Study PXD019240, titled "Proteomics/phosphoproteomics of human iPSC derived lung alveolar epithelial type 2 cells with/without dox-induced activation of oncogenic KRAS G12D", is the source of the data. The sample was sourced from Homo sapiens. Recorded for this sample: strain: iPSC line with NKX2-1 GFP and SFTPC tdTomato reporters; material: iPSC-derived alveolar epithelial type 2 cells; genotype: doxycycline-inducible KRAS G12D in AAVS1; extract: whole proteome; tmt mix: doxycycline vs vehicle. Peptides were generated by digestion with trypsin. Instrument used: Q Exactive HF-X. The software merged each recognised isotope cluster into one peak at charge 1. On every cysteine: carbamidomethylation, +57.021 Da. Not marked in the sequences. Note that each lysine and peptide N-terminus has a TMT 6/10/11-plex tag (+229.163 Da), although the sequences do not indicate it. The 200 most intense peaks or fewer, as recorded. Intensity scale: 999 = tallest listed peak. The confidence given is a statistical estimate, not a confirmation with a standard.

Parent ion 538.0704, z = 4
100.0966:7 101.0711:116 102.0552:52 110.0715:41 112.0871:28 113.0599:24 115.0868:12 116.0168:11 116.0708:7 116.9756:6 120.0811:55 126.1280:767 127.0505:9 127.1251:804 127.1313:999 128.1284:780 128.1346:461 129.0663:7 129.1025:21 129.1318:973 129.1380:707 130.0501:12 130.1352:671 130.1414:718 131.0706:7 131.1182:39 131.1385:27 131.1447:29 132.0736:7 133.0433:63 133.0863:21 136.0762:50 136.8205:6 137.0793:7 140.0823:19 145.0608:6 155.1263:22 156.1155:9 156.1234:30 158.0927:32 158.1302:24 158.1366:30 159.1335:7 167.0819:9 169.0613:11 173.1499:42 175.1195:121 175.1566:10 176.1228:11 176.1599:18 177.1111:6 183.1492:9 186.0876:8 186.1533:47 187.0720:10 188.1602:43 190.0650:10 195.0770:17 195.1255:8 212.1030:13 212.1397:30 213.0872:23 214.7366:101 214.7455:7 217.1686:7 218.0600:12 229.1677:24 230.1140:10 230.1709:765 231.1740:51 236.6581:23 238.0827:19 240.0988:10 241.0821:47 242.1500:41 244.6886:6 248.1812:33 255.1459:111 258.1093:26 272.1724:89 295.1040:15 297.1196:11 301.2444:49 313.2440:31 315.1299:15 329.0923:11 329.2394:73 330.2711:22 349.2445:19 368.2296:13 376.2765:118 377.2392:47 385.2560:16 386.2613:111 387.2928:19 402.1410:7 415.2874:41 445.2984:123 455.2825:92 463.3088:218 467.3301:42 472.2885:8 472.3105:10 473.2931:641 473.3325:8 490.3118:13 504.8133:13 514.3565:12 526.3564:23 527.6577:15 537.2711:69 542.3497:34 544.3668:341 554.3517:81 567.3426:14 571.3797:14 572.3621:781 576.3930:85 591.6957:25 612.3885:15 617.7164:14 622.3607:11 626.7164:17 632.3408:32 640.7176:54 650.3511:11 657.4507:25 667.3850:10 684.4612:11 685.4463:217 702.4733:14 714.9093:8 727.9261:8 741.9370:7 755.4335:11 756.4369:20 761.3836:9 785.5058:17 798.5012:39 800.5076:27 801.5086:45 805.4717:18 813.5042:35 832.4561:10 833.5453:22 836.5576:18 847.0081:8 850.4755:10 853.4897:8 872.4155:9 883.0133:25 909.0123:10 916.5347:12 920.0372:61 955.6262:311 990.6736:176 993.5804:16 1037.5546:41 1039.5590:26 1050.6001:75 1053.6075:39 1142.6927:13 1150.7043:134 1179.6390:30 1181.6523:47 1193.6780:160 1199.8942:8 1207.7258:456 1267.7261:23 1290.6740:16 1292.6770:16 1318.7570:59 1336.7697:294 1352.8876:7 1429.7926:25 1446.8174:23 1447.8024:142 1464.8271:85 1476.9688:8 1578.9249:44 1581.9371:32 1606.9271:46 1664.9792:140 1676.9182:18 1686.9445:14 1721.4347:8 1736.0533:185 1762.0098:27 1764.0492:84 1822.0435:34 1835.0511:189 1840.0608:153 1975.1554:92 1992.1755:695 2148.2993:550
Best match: VGSVLQEGCGKISK (high)
Modified residues: only the fixed ones
Explained intensity: 68%
Source protein: Succinate dehydrogenase [ubiquinone] flavoprotein subunit, mitochondrial (SDHA, P31040)
Residues: 528-541
Measured neutral mass: 2148.252 Da
Order not shown by the fragments: none
What each peak is: 376.2765 (y1); 463.3088 (y2); 576.3930 (y3); 467.3301 (y4++); 990.6736 (y5); 1150.7043 (y6); 1207.7258 (y7); 1336.7697 (y8); 1464.8271 (y9); 329.2394 (b1); 386.2613 (b2); 473.2931 (b3); 572.3621 (b4); 685.4463 (b5); 813.5042 (b6); 567.3426 (y6-NH3++); 1318.7570 (y8-H2O); 1446.8174 (y9-H2O); 1447.8024 (y9-NH3); 455.2825 (b3-H2O); 554.3517 (b4-H2O); 301.2444 (a1); 445.2984 (a3); 544.3668 (a4); 657.4507 (a5); 785.5058 (a6); 297.1196 (int(QEG-H2O)); 315.1299 (int(QEG)); 632.3408 (int(GCGK)); 101.0711 (immonium Q); 102.0552 (immonium E); 133.0433 (immonium C(cam)); 230.1709 (cleaved tag); 126.1280 (reporter ion); 127.1251 (reporter ion); 127.1313 (reporter ion); 128.1284 (reporter ion); 128.1346 (reporter ion); 129.1318 (reporter ion); 129.1380 (reporter ion); 130.1352 (reporter ion); 130.1414 (reporter ion); 131.1385 (reporter ion); 131.1447 (reporter ion); 231.1740 (cleaved tag M+1)